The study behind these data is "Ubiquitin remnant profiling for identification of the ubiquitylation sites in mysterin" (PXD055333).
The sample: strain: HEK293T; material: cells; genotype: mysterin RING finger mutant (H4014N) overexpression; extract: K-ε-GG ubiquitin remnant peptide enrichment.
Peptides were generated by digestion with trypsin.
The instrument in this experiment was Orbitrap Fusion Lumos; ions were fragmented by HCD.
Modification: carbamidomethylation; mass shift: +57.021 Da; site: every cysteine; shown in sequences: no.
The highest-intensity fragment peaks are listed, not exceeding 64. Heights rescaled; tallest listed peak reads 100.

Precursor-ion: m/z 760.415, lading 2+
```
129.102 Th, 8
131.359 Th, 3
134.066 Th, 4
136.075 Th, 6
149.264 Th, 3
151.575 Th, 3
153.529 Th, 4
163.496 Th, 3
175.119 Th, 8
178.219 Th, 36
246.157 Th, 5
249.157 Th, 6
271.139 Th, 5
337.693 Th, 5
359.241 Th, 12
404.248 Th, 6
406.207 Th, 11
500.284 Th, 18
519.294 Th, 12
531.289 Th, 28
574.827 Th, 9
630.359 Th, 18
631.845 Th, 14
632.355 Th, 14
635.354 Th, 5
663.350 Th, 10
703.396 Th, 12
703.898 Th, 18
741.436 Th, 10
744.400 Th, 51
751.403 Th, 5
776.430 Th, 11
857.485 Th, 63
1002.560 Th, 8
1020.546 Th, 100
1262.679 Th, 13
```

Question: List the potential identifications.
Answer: SGLK[GG]YINVGDLAR
Probability: 99%

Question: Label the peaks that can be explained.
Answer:
- 175.119: y1 +R
- 246.157: y2 +A
- 359.241: y3 +L
- 531.289: y5 +GD
- 630.359: y6 +V
- 744.400: y7 +N
- 857.485: y8 +I
- 1020.546: y9 +Y
- 1262.679: y10 +K[GG]
- 631.845: y10++
- 500.284: b4
- 663.350: b5 +Y
- 776.430: b6 +I
- 635.354: a5
- 751.403: precursor-H2O++
- 271.139: int(NVG)
- 406.207: int(K[GG]Y)
- 519.294: int(LK[GG]Y)
- 136.075: Imm-Y

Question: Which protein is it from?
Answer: Adenylate kinase isoenzyme 6 (AK6, Q9Y3D8), residues 27 to 39.

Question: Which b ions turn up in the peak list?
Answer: b4, b5 and b6.

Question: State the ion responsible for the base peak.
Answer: Identity of m/z 1020.546: y9 - the last 9 residues (YINVGDLAR), charge 1+.